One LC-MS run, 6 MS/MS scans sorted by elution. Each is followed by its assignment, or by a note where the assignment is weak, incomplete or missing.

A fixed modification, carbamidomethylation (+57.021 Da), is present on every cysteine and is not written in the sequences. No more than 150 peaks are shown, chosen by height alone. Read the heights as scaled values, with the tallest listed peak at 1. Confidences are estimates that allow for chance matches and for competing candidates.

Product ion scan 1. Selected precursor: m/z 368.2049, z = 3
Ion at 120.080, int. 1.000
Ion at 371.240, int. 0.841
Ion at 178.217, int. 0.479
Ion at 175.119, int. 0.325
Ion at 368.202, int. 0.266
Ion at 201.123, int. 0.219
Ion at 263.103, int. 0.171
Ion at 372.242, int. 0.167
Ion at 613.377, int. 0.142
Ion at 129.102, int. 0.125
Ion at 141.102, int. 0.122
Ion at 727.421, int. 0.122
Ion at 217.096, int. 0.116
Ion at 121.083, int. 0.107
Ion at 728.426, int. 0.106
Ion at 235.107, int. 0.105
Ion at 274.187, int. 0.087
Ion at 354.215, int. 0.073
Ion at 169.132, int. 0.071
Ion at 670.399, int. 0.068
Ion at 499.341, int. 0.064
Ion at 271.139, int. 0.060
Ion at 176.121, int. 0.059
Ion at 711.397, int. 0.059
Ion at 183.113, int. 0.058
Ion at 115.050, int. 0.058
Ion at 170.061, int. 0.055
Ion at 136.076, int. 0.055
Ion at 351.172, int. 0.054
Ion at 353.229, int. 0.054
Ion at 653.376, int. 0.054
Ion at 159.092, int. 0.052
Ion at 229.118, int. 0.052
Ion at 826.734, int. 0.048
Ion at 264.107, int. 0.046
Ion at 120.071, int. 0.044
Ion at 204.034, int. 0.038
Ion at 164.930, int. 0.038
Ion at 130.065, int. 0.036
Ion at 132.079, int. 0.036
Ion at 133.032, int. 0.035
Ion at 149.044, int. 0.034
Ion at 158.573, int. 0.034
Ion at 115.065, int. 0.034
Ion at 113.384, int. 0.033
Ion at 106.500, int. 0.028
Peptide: FDLNK(gg)PVR
Estimated probability: 0.99
Explained peaks:
| m/z | ion |
|---|---|
| 120.08 | Imm-F |
| 121.08 | Imm-F isotope |
| 175.12 | y1 |
| 176.12 | y1 isotope |
| 201.12 | internal DL-CO |
| 229.12 | internal DL |
| 235.11 | a2 |
| 263.10 | b2 |
| 264.11 | b2 isotope |
| 274.19 | y2 |
| 353.23 | y3-H2O |
| 354.22 | y3-NH3 |
| 368.20 | precursor^3 |
| 371.24 | y3 |
| 372.24 | y3 isotope |
| 613.38 | y4 |
| 727.42 | y5 |
| 728.43 | y5 isotope |

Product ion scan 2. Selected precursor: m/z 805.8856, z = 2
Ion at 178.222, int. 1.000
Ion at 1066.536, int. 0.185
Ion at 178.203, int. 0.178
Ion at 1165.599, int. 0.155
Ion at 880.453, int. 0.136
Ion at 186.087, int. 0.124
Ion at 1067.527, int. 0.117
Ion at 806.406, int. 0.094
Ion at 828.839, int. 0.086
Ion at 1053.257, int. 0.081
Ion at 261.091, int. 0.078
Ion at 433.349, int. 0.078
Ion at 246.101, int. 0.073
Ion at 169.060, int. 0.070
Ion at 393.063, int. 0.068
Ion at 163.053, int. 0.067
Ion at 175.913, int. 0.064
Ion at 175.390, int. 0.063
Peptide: GQMEVWDVK(gg)NYK
Estimated probability: 0.70
Other candidates: GQMEVWDVKNYK(gg), probability 0.20
The fragments leave the site open.
Explained peaks for the leading candidate:
| m/z | ion |
|---|---|
| 169.06 | b2-NH3 |
| 186.09 | b2 |
| 880.45 | y6 |
| 1066.54 | y7 |
| 1165.60 | y8 |

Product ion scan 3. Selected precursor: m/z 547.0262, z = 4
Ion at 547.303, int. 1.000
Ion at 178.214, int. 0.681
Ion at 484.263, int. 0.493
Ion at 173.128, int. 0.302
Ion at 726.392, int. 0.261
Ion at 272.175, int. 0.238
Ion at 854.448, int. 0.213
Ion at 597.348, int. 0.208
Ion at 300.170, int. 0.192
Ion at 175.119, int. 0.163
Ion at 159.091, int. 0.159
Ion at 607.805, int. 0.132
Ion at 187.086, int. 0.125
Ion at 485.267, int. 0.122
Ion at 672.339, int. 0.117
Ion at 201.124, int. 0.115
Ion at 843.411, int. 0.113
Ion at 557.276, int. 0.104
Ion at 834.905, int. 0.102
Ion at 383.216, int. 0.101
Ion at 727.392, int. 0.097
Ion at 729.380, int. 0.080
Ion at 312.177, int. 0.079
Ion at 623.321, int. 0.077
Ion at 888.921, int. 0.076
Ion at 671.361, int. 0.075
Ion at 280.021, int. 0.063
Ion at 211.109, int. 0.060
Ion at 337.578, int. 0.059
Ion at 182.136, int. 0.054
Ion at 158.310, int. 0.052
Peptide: LWSLDNK(gg)TCVQEITAHR
Estimated probability: 0.99
Explained peaks:
| m/z | ion |
|---|---|
| 159.09 | Imm-W |
| 173.13 | internal SL-CO |
| 175.12 | y1 |
| 201.12 | internal SL |
| 272.18 | a2 |
| 300.17 | b2 |
| 312.18 | y2 |
| 383.22 | y3 |
| 484.26 | y4 |
| 485.27 | y4 isotope |
| 557.28 | y9^2 |
| 597.35 | y5 |
| 607.81 | y10^2 |
| 726.39 | y6 |
| 727.39 | y6 isotope |
| 834.91 | y13-NH3^2 |
| 843.41 | y13^2 |
| 854.45 | y7 |

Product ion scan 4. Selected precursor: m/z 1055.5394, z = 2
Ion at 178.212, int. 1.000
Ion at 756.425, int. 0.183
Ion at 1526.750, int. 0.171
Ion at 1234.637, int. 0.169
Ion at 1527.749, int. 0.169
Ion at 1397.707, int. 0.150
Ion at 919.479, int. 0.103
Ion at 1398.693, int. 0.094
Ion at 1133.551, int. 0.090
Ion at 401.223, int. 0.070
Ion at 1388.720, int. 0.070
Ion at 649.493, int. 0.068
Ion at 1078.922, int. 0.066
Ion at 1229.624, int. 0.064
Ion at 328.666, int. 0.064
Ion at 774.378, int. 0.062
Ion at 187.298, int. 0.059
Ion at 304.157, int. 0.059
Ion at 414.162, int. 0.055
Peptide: DIIK(gg)EYTDVYPEIIER
Estimated probability: 0.90
Explained peaks:
| m/z | ion |
|---|---|
| 304.16 | y2 |
| 756.43 | y6 |
| 919.48 | y7 |
| 1234.64 | y10 |
| 1397.71 | y11 |
| 1526.75 | y12 |
| 1527.75 | y12 isotope |

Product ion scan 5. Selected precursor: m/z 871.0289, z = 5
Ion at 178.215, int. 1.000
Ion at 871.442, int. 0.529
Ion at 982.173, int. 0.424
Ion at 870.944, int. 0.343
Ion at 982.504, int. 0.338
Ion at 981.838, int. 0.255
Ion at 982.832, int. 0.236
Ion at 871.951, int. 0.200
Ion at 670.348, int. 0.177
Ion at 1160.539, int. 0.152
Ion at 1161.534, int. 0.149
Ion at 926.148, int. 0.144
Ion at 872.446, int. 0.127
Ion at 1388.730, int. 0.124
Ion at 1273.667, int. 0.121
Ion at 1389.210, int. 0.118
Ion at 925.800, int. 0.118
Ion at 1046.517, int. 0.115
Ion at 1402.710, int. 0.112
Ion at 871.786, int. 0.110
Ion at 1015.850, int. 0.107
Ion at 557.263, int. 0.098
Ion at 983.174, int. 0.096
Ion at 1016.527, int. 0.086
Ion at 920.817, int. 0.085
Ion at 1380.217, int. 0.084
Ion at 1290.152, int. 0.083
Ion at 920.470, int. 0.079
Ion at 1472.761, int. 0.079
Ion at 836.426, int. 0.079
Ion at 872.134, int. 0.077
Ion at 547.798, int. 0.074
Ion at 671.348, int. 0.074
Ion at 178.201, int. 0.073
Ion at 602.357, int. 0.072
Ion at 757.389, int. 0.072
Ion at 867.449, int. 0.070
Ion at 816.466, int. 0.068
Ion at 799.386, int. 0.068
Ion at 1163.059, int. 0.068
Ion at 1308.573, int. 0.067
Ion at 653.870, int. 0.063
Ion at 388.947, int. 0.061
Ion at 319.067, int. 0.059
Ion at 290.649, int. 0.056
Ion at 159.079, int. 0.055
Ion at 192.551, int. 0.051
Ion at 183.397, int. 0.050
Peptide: REGDVLSNCEFTPAPTPQEHLTK(gg)NLELNDDTILNDIK
Estimated probability: 0.90
Explained peaks:
| m/z | ion |
|---|---|
| 557.26 | b5 |
| 602.36 | y5 |
| 670.35 | b6 |
| 671.35 | b6 isotope |
| 757.39 | b7 |
| 816.47 | y7 |
| 925.80 | y23^3 |
| 981.84 | y25^3 |
| 982.17 | y25^3 isotope |
| 982.50 | y25^3 2nd isotope |
| 982.83 | y25^3 3rd isotope |
| 1046.52 | y9 |
| 1273.67 | y11 |
| 1402.71 | y12 |

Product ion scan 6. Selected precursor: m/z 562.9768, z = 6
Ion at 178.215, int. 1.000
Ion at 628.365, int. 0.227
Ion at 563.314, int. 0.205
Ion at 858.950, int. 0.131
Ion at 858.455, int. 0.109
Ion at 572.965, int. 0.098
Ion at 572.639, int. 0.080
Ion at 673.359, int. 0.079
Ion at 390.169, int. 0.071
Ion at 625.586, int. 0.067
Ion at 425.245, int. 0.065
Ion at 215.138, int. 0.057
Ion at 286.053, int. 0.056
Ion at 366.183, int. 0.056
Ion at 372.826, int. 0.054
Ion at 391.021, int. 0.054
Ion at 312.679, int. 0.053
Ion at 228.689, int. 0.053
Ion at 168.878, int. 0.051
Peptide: KGELSIIPYEITLLSPCLHM(ox)LPHLHFGLK
Estimated probability: 0.60
Other candidates: none of these, probability 0.40
Explained peaks:
| m/z | ion |
|---|---|
| 390.17 | internal PYE |
| 572.64 | y14^3 |
| 628.37 | b6 |
| 673.36 | y11^2 |
| 858.46 | y14^2 |
| 858.95 | y14^2 isotope |

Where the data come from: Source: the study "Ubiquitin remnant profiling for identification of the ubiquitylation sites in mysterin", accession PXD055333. Sample origin: Homo sapiens. Recorded for this sample: strain: HEK293T; material: cells; genotype: mysterin RING finger mutant (H4014N) overexpression; extract: K-ε-GG ubiquitin remnant peptide enrichment. Digest: trypsin. Spectra from Orbitrap Fusion Lumos, fragmentation method HCD.